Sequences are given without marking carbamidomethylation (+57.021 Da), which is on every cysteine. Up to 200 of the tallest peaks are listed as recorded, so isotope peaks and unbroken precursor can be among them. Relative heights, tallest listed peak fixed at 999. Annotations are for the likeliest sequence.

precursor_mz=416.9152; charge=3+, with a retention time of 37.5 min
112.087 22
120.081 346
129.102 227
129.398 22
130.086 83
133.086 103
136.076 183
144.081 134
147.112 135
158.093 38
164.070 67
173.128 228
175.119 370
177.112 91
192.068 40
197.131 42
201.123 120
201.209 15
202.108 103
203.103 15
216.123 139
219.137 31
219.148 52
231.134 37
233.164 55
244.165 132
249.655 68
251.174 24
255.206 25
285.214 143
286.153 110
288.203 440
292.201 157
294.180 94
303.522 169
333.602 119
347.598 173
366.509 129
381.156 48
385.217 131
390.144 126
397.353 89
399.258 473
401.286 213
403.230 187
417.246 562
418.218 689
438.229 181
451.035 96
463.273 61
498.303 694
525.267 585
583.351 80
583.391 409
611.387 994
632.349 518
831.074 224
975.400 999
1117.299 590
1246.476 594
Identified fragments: 147.112: y1 +K; 294.180: y2 +F; 525.267: y5 +SSG; 498.303: b4; 249.655: b4 2+; 611.387: b5 +L; 129.102: y1-H2O; 130.086: y1-NH3; 583.391: a5; 385.217: int IRD; 112.087: Imm-R-NH3; 120.081: Imm-F
Proposed sequence: IIRDLLSSGFK
ID confidence: 0.99
Modified residues: none; Formula: C57H97N15O16; Explained intensity: 29%; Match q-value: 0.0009; From protein: Uncharacterized protein (CHLRE_02g081250v5, A0A2K3E0L8); Protein positions: 96-106; Species: Chlamydomonas reinhardtii; Neutral mass: 1247.724 Da; Order not fixed by the main ion series: I1-D4, S7-G9

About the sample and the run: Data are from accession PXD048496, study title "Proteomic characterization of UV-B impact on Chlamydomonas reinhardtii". The specimen is from Chlamydomonas reinhardtii. Conditions of this sample: material: cells, membrane-enriched pellet; treatment: control (UV-B blocked); time: 16 h; medium: High Salt Medium. Peptides were produced with trypsin as the protease. Mass spectrometer used: Q Exactive HF.